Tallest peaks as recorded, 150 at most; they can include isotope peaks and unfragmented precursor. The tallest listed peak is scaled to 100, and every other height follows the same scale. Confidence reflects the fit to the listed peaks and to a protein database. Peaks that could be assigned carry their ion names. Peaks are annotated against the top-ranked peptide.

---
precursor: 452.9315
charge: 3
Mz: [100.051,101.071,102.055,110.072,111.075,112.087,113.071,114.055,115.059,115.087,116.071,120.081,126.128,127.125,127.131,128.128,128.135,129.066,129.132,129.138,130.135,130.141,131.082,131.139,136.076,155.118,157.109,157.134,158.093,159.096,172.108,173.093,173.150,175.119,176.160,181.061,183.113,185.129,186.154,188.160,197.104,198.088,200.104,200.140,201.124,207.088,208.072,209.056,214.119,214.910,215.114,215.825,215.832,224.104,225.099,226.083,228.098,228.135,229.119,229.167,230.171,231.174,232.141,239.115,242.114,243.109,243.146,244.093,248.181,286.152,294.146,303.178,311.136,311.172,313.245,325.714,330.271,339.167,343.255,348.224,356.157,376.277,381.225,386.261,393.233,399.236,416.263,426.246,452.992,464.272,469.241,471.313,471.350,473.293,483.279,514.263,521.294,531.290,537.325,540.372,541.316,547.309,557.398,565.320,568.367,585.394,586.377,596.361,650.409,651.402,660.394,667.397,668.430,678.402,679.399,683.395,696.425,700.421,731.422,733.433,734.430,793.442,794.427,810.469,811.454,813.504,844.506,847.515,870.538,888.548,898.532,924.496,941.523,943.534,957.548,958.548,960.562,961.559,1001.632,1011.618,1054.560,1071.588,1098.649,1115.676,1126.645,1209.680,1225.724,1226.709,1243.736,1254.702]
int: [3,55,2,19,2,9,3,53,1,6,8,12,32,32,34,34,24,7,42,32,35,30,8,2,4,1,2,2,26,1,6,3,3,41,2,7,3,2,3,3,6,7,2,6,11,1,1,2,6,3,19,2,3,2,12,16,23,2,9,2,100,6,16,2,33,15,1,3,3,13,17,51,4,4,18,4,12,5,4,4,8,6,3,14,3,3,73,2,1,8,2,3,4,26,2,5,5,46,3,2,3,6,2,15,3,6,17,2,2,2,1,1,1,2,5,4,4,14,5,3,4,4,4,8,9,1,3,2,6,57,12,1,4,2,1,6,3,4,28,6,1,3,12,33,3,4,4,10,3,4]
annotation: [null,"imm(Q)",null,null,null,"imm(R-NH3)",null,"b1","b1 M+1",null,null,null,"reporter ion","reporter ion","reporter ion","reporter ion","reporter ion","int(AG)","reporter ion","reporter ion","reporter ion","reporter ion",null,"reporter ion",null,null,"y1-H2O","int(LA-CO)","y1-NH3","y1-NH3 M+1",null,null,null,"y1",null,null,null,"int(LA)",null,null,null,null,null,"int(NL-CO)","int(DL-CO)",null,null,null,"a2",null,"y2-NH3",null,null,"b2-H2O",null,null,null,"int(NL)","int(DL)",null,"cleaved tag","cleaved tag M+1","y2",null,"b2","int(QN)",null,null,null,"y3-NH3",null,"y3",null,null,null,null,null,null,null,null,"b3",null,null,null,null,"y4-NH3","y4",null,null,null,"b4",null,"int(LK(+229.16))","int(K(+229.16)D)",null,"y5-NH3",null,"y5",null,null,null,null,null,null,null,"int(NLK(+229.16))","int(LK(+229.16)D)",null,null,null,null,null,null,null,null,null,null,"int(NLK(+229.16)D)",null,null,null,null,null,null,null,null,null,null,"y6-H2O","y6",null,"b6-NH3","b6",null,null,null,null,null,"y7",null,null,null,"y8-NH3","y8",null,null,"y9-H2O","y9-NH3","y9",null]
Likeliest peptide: (+42.01)-AQNLK(+229.16)DLAGR
Confidence: 99%
Modifications: acetylation on the N-terminus and a TMT 6/10/11-plex tag on K5
Molecular formula: C55[13C]4H102N17[15N]O18
Share of listed intensity explained: 71%
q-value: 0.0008
From protein: Prohibitin-2 (PHB2, Q99623)
Residues: 2-11
Measured neutral mass: 1355.773 Da
Residues the ladder does not order: none

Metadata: Species sampled: Homo sapiens. Sample details: strain: iPSC line with NKX2-1 GFP and SFTPC tdTomato reporters; material: iPSC-derived alveolar epithelial type 2 cells; genotype: doxycycline-inducible KRAS G12D in AAVS1; extract: whole proteome; tmt mix: doxycycline vs vehicle. The peptides come from proteins digested with trypsin. Acquired on Q Exactive HF-X. Peaks come from MaxQuant's processed lists, in which most multiply charged fragments are given as 1+.